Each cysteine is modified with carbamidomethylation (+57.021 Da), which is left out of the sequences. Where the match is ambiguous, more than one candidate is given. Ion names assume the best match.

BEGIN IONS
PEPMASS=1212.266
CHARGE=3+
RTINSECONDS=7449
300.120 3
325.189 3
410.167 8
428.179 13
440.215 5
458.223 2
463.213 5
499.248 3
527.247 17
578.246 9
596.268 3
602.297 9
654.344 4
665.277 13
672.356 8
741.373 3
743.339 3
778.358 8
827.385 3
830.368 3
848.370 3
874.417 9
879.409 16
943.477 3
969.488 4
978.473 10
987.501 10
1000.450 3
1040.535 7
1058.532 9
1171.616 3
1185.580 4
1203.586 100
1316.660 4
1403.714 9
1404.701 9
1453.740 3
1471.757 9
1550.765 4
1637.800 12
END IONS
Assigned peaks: y5 at 463.213 | y6 at 578.246 | y7 at 665.277 | y8 at 778.358 | y9 at 879.409 | y10 at 978.473 | y12 at 1203.586 | y12++ at 602.297 | y13 at 1316.660 | y14 at 1403.714 | y15 at 1550.765 | y16 at 1637.800 | b5 at 458.223 | b7 at 672.356 | b9 at 874.417 | b10 at 987.501 | b11 at 1058.532 | b12 at 1171.616 | b16 at 1471.757 | y12-H2O at 1185.580 | b5-H2O at 440.215 | b7-H2O at 654.344 | b8-H2O at 741.373 | b10-H2O at 969.488 | b11-H2O at 1040.535 | b16-H2O at 1453.740 | int. PDS at 300.120 | int. PQV at 325.189 | int. PDSQ at 428.179 | int. PDSQV at 527.247
Proposed peptides: {"AGDTLTLSDIAISGGVPDSQVSFSIPQVTLSDSGDGK": 0.99}
Molecular formula: C155H252N40O60; Bond coverage: 18 of 36; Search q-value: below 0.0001; Protein match: DUF2125 domain-containing protein (Pden_2686, A1B5H9); Protein's organism: Paracoccus denitrificans; Residues whose order the peaks leave open: A1-L5, T6-L7, S8-D9, S13-V16, P17-V21, P26-Q27, S33-K37

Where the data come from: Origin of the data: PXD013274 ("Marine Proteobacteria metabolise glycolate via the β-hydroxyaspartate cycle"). Taxon: Paracoccus denitrificans PD1222. Experimental condition: strain: PD1222; material: cells; time: mid-exponential phase; extract: SDS lysate, tryptic peptides (SP3). The digesting enzyme was trypsin. The data come from Q Exactive.